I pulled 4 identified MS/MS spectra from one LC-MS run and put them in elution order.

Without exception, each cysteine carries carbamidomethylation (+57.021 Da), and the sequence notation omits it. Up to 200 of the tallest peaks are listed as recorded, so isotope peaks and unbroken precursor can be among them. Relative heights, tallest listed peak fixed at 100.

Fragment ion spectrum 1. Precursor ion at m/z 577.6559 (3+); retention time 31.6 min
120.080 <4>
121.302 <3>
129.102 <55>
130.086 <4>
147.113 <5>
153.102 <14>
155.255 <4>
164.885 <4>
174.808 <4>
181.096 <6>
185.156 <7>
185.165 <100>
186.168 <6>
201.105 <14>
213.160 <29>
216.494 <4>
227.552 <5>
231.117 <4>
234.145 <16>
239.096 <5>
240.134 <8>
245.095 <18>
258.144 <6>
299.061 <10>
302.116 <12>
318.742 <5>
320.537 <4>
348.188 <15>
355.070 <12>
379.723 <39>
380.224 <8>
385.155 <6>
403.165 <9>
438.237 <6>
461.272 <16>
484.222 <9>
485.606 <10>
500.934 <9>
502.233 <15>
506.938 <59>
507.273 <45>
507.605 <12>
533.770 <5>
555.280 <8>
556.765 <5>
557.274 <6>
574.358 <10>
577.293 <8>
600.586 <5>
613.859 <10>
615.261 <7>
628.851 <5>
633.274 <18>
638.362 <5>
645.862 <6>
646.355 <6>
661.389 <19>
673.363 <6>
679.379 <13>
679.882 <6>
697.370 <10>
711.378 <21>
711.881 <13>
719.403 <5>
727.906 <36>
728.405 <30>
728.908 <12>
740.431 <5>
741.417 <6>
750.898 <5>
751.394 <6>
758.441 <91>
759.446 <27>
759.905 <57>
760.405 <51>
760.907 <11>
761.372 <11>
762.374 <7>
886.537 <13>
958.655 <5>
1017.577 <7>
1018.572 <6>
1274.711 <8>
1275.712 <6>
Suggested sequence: IVPM(+15.99)GTVMKPSIINSK
Probability correct: 0.95
Molecular formula: C76H135N19O22S2
Monoisotopic mass: 1729.9470 Da
Precursor error: -0.7 ppm
Matched intensity: 79%
Precursor neutral mass: 1729.946 Da
Matched peaks:
m/z 147.113: y1
m/z 234.145: y2
m/z 348.188: y3
m/z 461.272: y4
m/z 574.358: y5
m/z 661.389: y6
m/z 758.441: y7
m/z 379.723: y7++
m/z 886.537: y8
m/z 1017.577: y9
m/z 1274.711: y12
m/z 711.378: y13++
m/z 759.905: y14++
m/z 506.938: y14+++
m/z 213.160: b2
m/z 129.102: y1-H2O
m/z 130.086: y1-NH3
m/z 740.431: y7-H2O
m/z 741.417: y7-NH3
m/z 628.851: y12-H2O++
m/z 679.379: y13-CH4SO++
m/z 727.906: y14-CH4SO++
m/z 750.898: y14-H2O++
m/z 751.394: y14-NH3++
m/z 185.165: a2
m/z 231.117: VM internal
m/z 240.134: GTV-H2O internal
m/z 245.095: PM(+15.99) internal
m/z 258.144: GTV internal
m/z 302.116: PM(+15.99)G internal
m/z 403.165: PM(+15.99)GT internal
m/z 502.233: PM(+15.99)GTV internal
m/z 633.274: PM(+15.99)GTVM internal
m/z 186.168: a2 isotope
m/z 380.224: y7++ isotope
m/z 507.273: y14+++ isotope
m/z 507.605: y14+++ 2nd isotope
m/z 679.882: y13-CH4SO++ isotope
m/z 711.881: y13++ isotope
m/z 728.405: y14-CH4SO++ isotope
m/z 728.908: y14-CH4SO++ 2nd isotope
m/z 759.446: y7 isotope
m/z 760.405: y14++ isotope
m/z 760.907: y14++ 2nd isotope
m/z 1018.572: y9 isotope
m/z 1275.712: y12 isotope

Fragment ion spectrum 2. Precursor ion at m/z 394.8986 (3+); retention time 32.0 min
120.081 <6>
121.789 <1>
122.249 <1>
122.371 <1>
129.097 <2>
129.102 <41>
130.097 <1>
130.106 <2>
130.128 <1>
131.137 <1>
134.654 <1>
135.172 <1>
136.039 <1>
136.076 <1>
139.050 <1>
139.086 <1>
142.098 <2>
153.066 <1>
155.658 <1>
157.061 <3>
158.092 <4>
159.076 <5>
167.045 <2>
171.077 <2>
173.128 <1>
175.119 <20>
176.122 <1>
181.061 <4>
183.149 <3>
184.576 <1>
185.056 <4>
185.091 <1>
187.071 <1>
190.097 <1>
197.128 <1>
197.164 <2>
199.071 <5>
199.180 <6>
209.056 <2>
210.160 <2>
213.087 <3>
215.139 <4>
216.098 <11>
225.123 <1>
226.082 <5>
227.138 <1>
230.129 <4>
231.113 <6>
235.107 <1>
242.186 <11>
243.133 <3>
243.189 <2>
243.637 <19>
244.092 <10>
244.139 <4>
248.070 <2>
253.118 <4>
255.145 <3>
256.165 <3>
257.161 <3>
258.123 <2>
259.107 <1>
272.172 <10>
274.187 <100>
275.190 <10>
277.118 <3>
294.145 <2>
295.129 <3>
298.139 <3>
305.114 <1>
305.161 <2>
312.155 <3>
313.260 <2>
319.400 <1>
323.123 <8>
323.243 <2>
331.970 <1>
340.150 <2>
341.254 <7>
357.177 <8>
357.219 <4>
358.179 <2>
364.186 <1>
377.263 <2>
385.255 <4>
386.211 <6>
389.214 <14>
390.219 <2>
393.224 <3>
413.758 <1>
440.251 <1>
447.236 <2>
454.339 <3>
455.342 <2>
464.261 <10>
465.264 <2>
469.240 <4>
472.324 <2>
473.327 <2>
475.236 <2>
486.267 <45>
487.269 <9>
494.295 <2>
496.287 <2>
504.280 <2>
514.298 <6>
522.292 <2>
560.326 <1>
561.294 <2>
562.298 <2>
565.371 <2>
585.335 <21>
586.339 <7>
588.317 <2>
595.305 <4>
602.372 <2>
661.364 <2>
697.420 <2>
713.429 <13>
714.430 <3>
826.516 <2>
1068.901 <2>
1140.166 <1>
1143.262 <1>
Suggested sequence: NELLKVPDVR
Probability correct: 0.99
Molecular formula: C52H91N15O16
Monoisotopic mass: 1181.6768 Da
Precursor error: -2.4 ppm
Matched intensity: 60%
Precursor neutral mass: 1181.674 Da
Matched peaks:
m/z 175.119: y1
m/z 274.187: y2
m/z 389.214: y3
m/z 486.267: y4
m/z 243.637: y4++
m/z 585.335: y5
m/z 713.429: y6
m/z 357.219: y6++
m/z 826.516: y7
m/z 413.758: y7++
m/z 244.092: b2
m/z 357.177: b3
m/z 697.420: b6
m/z 158.092: y1-NH3
m/z 257.161: y2-NH3
m/z 469.240: y4-NH3
m/z 226.082: b2-H2O
m/z 340.150: b3-NH3
m/z 216.098: a2
m/z 185.091: PD-CO internal
m/z 197.128: VP internal
m/z 213.087: PD internal
m/z 215.139: EL-CO internal
m/z 225.123: EL-H2O internal
m/z 242.186: LK internal
m/z 243.133: EL internal
m/z 312.155: VPD internal
m/z 341.254: LKV internal
m/z 440.251: KVPD internal
m/z 454.339: LLKV internal
m/z 176.122: y1 isotope
m/z 243.189: LK internal isotope
m/z 244.139: y4++ isotope
m/z 275.190: y2 isotope
m/z 358.179: b3 isotope
m/z 390.219: y3 isotope
m/z 455.342: LLKV internal isotope
m/z 487.269: y4 isotope
m/z 586.339: y5 isotope
m/z 714.430: y6 isotope

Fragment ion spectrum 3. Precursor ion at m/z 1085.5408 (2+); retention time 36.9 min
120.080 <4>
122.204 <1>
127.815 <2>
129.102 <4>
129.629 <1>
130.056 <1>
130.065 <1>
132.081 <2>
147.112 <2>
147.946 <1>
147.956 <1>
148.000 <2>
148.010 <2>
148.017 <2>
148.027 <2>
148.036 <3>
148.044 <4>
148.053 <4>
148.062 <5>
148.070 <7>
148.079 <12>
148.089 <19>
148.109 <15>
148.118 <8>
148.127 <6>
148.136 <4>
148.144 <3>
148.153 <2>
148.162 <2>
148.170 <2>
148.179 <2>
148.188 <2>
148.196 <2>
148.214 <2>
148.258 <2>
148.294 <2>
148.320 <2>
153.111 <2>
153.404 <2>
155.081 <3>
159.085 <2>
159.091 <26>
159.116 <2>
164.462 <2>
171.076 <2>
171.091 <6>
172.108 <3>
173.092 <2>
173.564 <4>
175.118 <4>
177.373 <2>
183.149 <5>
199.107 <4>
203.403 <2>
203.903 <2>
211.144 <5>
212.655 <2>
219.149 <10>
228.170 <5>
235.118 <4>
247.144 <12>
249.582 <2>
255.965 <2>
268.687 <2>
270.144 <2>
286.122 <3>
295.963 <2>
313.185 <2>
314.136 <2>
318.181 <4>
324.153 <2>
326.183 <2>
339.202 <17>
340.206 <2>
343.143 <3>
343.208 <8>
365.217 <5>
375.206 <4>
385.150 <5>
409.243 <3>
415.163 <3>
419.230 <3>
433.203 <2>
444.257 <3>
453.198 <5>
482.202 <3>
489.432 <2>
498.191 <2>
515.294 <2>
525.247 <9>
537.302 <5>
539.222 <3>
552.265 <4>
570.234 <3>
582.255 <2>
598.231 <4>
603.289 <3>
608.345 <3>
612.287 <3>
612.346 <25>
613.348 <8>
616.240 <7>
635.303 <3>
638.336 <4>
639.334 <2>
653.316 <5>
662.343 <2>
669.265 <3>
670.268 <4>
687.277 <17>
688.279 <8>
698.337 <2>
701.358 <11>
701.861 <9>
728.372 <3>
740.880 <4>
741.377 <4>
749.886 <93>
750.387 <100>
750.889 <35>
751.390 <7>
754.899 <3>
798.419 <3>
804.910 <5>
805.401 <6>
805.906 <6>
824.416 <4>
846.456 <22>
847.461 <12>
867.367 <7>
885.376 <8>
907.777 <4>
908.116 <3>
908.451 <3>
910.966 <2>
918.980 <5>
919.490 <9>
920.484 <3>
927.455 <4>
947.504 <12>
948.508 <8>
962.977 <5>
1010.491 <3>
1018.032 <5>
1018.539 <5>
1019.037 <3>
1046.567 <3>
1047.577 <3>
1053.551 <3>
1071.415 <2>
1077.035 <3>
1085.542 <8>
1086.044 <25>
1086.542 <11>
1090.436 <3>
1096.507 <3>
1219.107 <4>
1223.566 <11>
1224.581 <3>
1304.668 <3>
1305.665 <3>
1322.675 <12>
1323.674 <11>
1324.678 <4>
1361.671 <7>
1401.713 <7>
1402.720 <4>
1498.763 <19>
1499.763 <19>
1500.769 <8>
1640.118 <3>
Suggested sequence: VFATEDGKPSKWWLCFAK
Probability correct: 0.90
Molecular formula: C103H148N24O26S
Monoisotopic mass: 2169.0717 Da
Precursor error: -2.2 ppm
Matched intensity: 13%
Precursor neutral mass: 2169.067 Da
Matched peaks:
m/z 147.112: y1
m/z 365.217: y3
m/z 525.247: y4
m/z 638.336: y5
m/z 824.416: y6
m/z 1010.491: y7
m/z 1322.675: y10
m/z 247.144: b2
m/z 318.181: b3
m/z 419.230: b4
m/z 129.102: y1-H2O
m/z 1304.668: y10-H2O
m/z 927.455: b9-H2O
m/z 219.149: a2
m/z 1077.035: precursor-NH3++
m/z 1085.542: precursor++
m/z 120.080: immonium F
m/z 159.091: immonium W
m/z 639.334: y5 isotope
m/z 1305.665: y10-H2O isotope
m/z 1323.674: y10 isotope
m/z 1324.678: y10 2nd isotope

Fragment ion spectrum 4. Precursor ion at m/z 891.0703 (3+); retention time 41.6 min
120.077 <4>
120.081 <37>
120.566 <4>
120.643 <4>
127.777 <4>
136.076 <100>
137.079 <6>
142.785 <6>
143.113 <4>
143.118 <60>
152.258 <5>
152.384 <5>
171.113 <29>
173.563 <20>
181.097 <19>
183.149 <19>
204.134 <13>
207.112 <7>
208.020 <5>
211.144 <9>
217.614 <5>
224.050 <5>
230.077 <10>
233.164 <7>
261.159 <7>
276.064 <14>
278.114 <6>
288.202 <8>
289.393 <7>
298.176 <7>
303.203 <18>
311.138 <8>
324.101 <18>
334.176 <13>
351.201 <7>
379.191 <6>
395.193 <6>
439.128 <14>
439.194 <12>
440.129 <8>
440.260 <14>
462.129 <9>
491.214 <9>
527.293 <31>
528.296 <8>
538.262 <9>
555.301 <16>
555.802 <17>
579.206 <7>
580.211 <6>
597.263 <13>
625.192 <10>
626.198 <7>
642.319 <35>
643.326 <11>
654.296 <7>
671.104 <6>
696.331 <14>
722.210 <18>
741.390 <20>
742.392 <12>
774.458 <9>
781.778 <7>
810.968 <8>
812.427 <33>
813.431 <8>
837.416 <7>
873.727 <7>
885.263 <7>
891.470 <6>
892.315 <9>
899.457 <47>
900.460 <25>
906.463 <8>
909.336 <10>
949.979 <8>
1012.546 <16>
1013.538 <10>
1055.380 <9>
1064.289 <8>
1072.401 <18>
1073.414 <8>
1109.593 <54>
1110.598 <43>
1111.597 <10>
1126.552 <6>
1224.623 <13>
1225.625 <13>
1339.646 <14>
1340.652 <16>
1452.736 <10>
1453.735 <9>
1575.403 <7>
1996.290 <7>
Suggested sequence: AVYCDADNYFLDDPLSAVDSHVGK
Probability correct: 0.99
Molecular formula: C117H171N29O41S
Monoisotopic mass: 2670.1908 Da
Precursor error: -0.6 ppm
Matched intensity: 74%
Precursor neutral mass: 2670.189 Da
Matched peaks:
m/z 204.134: y2
m/z 303.203: y3
m/z 440.260: y4
m/z 527.293: y5
m/z 642.319: y6
m/z 741.390: y7
m/z 812.427: y8
m/z 899.457: y9
m/z 1012.546: y10
m/z 1109.593: y11
m/z 555.301: y11++
m/z 1224.623: y12
m/z 1339.646: y13
m/z 1452.736: y14
m/z 171.113: b2
m/z 334.176: b3
m/z 909.336: b8
m/z 1072.401: b9
m/z 1055.380: b9-NH3
m/z 143.118: a2
m/z 183.149: PL-CO internal
m/z 211.144: PL internal
m/z 230.077: DN internal
m/z 233.164: FL-CO internal
m/z 261.159: FL internal
m/z 276.064: CD internal
m/z 278.114: NY internal
m/z 298.176: PLS internal
m/z 311.138: YF internal
m/z 324.101: YC internal
m/z 439.128: YCD internal
m/z 439.194: VDSH internal
m/z 462.129: CDAD internal
m/z 491.214: FLDD internal
m/z 538.262: NYFL internal
m/z 120.081: immonium F
m/z 136.076: immonium Y
m/z 137.079: immonium Y isotope
m/z 440.129: YCD internal isotope
m/z 528.296: y5 isotope
m/z 555.802: y11++ isotope
m/z 643.326: y6 isotope
m/z 742.392: y7 isotope
m/z 813.431: y8 isotope
m/z 900.460: y9 isotope
m/z 1073.414: b9 isotope
m/z 1110.598: y11 isotope
m/z 1111.597: y11 2nd isotope
m/z 1225.625: y12 isotope
m/z 1340.652: y13 isotope
m/z 1453.735: y14 isotope

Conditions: Proteins were digested with trypsin. Measured on Orbitrap Fusion.